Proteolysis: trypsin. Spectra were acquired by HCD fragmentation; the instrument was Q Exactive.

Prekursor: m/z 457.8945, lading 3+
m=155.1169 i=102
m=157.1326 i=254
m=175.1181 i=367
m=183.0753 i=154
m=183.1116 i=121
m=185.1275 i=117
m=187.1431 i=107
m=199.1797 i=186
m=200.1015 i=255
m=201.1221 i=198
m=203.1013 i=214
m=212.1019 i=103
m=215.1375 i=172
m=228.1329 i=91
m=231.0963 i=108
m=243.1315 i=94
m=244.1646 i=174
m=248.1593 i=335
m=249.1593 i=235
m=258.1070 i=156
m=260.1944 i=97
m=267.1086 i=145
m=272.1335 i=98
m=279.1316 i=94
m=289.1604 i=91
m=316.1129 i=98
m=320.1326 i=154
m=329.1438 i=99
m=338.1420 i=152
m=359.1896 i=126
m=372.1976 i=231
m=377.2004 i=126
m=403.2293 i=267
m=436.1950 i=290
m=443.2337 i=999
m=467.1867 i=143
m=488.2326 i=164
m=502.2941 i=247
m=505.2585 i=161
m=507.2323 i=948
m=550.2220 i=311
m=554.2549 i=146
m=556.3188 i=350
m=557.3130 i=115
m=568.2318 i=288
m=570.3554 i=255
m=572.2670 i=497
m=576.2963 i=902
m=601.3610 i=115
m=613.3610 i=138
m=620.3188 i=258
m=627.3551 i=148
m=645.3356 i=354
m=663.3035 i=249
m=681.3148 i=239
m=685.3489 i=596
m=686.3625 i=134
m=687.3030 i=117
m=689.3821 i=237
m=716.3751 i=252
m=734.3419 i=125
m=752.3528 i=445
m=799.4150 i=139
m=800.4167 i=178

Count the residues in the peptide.
Its length is 12 residues.

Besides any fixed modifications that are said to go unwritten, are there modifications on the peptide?
Yes - oxidation on M10.

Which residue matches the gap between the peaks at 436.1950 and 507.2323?
Gap: 71.0373 | Match: alanine (A) | Residue mass: 71.0371

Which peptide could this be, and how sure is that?
EAHETLALAM[+15.9949]NR (99%)

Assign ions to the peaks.
y1 175.1181
y2 289.1604
y3 436.1950
y4 507.2323
y5 620.3188
b3 338.1420
b4 467.1867
b5 568.2318
b6 681.3148
b7 752.3528
y2-NH3 272.1335
y3-CH4SO 372.1976
y4-CH4SO 443.2337
y5-CH4SO 556.3188
y6-CH4SO 627.3551
b2-H2O 183.0753
b3-H2O 320.1326
b5-H2O 550.2220
b6-H2O 663.3035
b7-H2O 734.3419

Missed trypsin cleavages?
None were missed.